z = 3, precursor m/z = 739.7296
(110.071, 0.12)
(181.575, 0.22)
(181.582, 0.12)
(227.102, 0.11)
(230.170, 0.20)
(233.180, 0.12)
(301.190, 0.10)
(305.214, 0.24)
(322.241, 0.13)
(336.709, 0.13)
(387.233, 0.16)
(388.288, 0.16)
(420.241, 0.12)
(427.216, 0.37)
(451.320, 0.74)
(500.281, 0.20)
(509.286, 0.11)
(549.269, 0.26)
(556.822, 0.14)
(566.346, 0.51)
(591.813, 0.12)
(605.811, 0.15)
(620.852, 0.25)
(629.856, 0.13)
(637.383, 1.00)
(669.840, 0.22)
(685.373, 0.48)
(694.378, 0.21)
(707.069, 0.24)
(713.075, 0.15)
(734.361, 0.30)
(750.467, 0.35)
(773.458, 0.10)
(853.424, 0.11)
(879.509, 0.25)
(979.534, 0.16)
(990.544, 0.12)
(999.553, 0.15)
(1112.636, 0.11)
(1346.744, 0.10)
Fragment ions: int. PE 227.102; b3-H3PO4++ 301.190; tag ion 305.214; b4-H3PO4++ 336.709; b5-H3PO4++ 387.233; b5-H2O++ 427.216; y1 451.320; b7-H3PO4++ 500.281; b7++ 549.269; b8-H3PO4++ 556.822; y2 566.346; b8++ 605.811; b9-H3PO4++ 620.852; y3 637.383; b9++ 669.840; b10-H3PO4++ 685.373; precursor-H3PO4+++ 707.069; b10++ 734.361; y4 750.467; b5-H3PO4 773.458; b5-H2O 853.424; y5 879.509; y6-NH3 990.544; b7-H3PO4 999.553; b8-H3PO4 1112.636; y9 1346.744
Proposed peptide: [+304.2071]-ARS[+79.9663]ATPEIQEIADK[+304.2071] - firm
Modified residues: a TMTpro tag on the N-terminus, phosphorylation on S3 and a TMTpro tag on K14
Error: -1.3 ppm
Matched intensity: 77%
Cleavages seen: 8 of 13
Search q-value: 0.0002
From protein: Cystatin domain containing 4 (Cstdc4, B2RV77)
Precursor neutral mass: 2216.167 Da

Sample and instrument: The sample was sourced from Mus musculus. The digestion used trypsin. MS instrument: Orbitrap Eclipse | fragmentation: HCD.